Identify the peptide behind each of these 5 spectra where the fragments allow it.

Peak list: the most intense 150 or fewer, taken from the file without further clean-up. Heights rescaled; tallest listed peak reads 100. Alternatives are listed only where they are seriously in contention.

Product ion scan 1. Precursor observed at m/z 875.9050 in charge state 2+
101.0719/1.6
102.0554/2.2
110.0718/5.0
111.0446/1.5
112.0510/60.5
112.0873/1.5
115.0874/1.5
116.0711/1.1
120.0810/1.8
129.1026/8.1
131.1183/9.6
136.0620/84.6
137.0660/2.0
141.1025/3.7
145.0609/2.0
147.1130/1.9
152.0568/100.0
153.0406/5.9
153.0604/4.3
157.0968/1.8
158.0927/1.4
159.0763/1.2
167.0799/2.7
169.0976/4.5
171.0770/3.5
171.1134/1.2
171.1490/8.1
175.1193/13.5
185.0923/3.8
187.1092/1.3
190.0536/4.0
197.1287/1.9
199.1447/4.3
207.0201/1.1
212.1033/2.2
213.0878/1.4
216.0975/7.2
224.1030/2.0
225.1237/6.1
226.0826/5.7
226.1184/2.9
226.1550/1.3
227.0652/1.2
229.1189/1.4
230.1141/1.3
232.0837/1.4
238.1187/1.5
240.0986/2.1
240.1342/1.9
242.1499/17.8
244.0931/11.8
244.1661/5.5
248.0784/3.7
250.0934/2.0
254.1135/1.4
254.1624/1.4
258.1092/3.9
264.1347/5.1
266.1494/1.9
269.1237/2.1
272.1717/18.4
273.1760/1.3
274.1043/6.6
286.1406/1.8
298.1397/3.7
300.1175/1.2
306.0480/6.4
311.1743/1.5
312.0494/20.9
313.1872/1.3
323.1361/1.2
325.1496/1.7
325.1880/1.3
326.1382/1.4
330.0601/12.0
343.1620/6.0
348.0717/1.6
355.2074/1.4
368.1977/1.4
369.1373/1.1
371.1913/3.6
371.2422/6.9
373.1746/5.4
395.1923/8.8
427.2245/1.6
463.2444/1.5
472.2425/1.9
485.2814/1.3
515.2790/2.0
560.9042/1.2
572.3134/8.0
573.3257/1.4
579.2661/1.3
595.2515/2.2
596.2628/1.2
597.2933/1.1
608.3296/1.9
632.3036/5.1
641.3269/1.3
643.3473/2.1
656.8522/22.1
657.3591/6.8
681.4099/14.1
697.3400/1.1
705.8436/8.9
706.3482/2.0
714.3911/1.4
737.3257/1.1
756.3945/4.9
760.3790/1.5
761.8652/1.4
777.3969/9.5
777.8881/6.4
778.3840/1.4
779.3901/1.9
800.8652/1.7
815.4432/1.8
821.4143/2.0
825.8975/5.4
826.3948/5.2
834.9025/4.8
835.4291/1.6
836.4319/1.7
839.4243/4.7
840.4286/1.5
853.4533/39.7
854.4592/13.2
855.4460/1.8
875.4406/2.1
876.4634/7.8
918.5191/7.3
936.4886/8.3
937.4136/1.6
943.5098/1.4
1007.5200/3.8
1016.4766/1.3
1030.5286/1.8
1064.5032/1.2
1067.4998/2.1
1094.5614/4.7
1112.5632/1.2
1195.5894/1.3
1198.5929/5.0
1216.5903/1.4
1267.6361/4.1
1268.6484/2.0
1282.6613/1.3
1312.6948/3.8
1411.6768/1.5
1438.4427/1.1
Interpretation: LQESTSAT(ph)PPSSNPVR
Posterior probability: 80%
Other possibilities: LQESTS(ph)ATPPSSNPVR, probability 10%
Positional isomers that this scan does not fully resolve.
Annotation, taking the likeliest candidate: 853.4533 (y8), 242.1499 (b2), 175.1193 (y1), 854.4592 (y8 isotope), 936.4886 (y9-98), 572.3134 (y5), 371.2422 (y3), 225.1237 (b2-17), 756.3945 (y7), 1094.5614 (y11-98), 1007.5200 (y10-98), 371.1913 (b3), 102.0554 (immonium E), 836.4319 (y8-17), 427.2245 (y8^2+), 835.4291 (y8-18), 101.0719 (immonium Q), 112.0873 (immonium R-17), 1411.6768 (y14-98), 573.3257 (y5 isotope), 158.0927 (y1-17), 1195.5894 (y12-98), 485.2814 (y4), 641.3269 (y6-18)

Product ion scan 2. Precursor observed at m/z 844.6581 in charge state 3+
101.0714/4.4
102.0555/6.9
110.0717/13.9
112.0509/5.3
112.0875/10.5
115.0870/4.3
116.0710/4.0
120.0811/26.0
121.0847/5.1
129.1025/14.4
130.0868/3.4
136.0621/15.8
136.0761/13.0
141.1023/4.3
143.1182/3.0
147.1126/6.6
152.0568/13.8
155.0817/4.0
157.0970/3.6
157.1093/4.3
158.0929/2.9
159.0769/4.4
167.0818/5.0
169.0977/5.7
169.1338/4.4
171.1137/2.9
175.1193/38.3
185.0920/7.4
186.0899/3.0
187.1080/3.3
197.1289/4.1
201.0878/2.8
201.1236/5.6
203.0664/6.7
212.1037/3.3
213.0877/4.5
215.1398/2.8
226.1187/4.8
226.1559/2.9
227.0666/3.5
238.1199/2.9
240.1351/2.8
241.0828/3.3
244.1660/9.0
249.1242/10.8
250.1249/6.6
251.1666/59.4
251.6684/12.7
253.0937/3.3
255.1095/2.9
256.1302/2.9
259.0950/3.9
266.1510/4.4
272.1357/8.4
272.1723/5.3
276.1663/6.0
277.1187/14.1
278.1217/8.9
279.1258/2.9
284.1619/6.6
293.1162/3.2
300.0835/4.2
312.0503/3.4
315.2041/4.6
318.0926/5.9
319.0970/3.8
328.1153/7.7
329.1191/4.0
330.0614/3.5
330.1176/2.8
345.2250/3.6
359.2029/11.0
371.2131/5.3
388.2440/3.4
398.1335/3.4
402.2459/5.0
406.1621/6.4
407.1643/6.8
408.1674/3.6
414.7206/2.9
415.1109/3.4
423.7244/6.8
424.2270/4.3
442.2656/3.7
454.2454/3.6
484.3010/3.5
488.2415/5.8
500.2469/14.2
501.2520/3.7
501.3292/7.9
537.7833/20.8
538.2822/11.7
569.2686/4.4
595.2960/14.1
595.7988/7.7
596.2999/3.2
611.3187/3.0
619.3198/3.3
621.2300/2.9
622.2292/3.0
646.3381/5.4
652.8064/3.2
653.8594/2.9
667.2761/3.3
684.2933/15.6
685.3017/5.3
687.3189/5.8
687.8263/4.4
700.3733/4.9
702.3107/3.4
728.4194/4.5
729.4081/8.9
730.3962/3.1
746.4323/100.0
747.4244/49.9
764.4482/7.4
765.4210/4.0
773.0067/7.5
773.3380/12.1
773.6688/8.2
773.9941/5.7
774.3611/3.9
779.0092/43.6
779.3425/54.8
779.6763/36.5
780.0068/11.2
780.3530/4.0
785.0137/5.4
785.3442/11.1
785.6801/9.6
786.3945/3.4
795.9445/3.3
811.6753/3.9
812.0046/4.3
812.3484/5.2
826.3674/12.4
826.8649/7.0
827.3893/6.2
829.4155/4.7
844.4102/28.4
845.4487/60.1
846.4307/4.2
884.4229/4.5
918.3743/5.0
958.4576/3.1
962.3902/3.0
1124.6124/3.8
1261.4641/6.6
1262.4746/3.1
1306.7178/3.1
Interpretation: unknown

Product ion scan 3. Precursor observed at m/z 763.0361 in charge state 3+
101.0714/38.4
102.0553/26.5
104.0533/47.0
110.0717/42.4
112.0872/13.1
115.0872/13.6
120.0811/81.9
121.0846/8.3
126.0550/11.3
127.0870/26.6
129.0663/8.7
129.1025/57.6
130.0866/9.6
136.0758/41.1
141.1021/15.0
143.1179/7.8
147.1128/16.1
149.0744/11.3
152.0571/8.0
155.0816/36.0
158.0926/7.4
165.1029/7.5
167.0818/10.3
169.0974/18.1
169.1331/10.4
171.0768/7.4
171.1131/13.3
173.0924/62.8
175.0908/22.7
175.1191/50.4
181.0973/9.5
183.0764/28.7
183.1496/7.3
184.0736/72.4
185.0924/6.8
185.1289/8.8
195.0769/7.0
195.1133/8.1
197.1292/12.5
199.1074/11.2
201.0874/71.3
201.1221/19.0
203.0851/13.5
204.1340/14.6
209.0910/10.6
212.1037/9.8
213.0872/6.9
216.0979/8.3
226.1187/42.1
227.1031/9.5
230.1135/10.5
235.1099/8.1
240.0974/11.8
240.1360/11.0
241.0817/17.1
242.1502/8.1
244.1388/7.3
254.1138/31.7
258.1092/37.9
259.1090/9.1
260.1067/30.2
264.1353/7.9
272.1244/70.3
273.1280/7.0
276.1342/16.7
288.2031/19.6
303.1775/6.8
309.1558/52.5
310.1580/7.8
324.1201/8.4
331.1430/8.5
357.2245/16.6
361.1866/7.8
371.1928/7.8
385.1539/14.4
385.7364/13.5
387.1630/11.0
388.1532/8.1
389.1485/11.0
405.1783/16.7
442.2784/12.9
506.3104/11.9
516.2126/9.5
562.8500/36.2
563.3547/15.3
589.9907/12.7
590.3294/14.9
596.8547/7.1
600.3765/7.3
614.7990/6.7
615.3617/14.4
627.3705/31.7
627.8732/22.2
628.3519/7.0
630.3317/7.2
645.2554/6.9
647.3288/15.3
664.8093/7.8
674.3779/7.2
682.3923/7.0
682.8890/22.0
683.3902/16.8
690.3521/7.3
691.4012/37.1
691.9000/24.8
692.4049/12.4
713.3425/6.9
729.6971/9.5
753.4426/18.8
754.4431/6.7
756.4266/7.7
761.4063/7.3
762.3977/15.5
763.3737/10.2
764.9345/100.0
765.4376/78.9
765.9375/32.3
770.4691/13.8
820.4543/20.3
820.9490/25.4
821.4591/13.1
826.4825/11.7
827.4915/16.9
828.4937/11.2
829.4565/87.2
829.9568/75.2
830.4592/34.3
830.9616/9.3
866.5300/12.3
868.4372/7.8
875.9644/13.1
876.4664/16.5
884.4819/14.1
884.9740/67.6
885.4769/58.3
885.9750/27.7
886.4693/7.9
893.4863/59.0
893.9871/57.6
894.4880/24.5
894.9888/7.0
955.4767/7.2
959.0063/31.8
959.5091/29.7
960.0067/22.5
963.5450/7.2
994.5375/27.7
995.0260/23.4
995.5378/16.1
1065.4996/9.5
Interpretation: unknown

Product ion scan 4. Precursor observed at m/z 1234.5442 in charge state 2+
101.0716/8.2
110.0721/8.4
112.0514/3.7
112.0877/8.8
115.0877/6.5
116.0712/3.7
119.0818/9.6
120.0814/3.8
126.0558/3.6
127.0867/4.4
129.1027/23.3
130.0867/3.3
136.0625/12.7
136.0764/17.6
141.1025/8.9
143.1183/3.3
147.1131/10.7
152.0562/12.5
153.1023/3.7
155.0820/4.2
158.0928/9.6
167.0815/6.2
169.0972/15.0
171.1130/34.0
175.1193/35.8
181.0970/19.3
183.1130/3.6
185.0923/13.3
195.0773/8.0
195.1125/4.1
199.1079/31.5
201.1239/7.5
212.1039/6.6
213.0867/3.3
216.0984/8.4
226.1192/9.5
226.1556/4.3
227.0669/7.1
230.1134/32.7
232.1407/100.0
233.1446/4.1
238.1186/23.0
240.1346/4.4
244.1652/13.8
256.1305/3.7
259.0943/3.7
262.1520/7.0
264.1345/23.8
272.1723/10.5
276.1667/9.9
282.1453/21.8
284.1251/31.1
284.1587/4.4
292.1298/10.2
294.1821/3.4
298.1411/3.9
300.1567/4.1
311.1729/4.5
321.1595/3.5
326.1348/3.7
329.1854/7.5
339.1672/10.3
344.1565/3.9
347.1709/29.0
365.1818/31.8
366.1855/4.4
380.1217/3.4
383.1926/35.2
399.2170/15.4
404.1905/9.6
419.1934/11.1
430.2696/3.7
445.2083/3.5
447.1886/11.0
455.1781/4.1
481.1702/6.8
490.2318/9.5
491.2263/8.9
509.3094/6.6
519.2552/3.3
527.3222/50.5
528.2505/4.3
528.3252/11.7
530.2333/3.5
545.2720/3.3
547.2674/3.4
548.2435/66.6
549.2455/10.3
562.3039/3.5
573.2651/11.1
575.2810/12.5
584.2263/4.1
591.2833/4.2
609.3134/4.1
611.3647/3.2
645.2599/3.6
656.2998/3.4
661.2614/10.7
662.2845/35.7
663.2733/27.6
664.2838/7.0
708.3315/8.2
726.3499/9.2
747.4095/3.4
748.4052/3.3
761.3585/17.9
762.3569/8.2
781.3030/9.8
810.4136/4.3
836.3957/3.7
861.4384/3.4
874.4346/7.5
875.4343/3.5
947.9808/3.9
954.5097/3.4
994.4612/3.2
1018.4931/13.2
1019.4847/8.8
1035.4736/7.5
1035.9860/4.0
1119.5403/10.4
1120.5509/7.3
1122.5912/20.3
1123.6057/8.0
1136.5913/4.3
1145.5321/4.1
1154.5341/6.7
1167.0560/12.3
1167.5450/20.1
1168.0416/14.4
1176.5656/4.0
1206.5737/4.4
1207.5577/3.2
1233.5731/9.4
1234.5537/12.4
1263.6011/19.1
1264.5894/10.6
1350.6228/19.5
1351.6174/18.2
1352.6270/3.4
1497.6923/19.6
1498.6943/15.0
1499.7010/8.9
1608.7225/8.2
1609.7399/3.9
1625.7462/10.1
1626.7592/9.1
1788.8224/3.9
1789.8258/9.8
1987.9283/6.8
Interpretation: no reliable match

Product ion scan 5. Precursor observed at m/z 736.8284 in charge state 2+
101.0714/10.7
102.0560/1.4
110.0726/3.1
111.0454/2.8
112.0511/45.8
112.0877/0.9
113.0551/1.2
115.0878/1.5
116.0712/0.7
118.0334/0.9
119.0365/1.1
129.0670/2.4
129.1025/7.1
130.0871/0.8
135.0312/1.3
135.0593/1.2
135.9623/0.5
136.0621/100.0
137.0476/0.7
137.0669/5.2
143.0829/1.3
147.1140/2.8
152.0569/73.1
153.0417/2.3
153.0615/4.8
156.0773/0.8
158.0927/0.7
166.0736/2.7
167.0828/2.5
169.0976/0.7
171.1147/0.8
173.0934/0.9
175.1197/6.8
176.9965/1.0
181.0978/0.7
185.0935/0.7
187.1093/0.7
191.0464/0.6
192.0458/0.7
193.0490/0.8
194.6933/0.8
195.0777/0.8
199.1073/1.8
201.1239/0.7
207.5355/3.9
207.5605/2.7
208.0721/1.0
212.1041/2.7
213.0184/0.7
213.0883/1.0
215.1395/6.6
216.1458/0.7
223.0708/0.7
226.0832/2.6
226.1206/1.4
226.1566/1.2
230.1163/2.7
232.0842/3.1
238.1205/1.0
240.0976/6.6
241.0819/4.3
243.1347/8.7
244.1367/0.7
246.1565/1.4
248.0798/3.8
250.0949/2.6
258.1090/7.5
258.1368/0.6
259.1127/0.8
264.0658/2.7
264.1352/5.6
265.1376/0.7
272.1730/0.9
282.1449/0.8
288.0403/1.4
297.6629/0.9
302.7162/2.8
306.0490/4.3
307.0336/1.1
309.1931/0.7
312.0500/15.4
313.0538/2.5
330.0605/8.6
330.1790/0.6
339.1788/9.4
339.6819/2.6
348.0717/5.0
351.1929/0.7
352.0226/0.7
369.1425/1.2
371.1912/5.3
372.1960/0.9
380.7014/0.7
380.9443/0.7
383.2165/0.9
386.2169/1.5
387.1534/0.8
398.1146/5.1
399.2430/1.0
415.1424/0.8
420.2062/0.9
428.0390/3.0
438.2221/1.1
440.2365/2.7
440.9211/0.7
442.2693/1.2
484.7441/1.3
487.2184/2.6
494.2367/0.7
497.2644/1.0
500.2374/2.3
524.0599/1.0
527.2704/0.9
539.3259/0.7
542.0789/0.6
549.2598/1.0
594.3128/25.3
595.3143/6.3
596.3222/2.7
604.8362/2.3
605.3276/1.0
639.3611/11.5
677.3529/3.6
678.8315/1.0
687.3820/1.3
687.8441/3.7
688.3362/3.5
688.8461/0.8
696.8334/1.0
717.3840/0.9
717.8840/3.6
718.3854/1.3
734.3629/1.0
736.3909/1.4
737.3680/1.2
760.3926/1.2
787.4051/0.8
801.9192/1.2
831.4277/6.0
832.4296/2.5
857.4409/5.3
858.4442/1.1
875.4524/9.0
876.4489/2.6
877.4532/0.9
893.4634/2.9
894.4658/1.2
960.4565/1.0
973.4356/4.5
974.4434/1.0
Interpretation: IEQEPTT(ph)PGGHAR
Posterior probability: 90%
Other possibilities: IEQEPT(ph)TPGGHAR, probability 5%
Positional isomers that this scan does not fully resolve.
Modified residues: phosphorylation on T7
Calculated monoisotopic mass: 1471.6457 Da
Bond coverage: 9 of 12
Annotation, taking the likeliest candidate: 594.3128 (y6), 101.0714 (immonium Q), 339.1788 (y7-98^2+), 875.4524 (y9-98), 243.1347 (b2), 175.1197 (y1), 215.1395 (a2), 595.3143 (y6 isotope), 371.1912 (b3), 973.4356 (y9), 687.8441 (p-98^2+), 677.3529 (y7-98), 688.3362 (p-98^2+ isotope), 110.0726 (immonium H), 440.2365 (y4), 596.3222 (y6 2nd isotope), 487.2184 (y9^2+), 339.6819 (y7-98^2+ isotope), 876.4489 (y9-98 isotope), 500.2374 (b4), 102.0560 (immonium E), 246.1565 (y2), 497.2644 (y5), 974.4434 (y9 isotope), 297.6629 (y6^2+), 372.1960 (b3 isotope), 383.2165 (y3), 112.0877 (immonium R-17), 877.4532 (y9-98 2nd isotope), 688.8461 (p-98^2+ 2nd isotope), 244.1367 (b2 isotope), 216.1458 (a2 isotope), 158.0927 (y1-17)

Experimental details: Source species: Neurospora crassa. Note that the instrument was Q Exactive.